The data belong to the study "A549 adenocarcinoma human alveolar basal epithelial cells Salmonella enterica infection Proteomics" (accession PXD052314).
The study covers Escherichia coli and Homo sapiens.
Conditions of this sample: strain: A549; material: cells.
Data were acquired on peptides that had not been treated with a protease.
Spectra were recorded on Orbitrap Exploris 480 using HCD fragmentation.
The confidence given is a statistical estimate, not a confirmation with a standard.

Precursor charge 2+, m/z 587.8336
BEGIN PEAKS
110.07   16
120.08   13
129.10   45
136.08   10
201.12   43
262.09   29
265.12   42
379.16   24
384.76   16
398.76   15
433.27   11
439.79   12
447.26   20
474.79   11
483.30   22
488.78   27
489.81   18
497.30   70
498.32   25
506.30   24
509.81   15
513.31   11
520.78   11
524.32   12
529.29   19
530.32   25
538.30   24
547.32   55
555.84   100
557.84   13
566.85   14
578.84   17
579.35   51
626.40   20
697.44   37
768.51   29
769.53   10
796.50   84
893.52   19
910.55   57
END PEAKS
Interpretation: DLRKLAVNM(ox)V
Estimated confidence: 99%
PTMs: oxidation on M9
Monoisotopic mass: 1173.6540 Da
Bonds covered: 7 of 9
Measured neutral mass: 1173.653 Da
Ions assigned:
  201.12 a2
  265.12 y2
  379.16 y3
  398.76 b7^2
  447.26 b8-NH3^2
  498.32 y9-CH4SO^2
  513.31 b4
  520.78 b9-NH3^2
  529.29 b9^2
  530.32 y9^2
  555.84 prec-CH4SO^2
  626.40 b5
  697.44 b6
  768.51 a7
  796.50 b7
  893.52 b8-NH3
  910.55 b8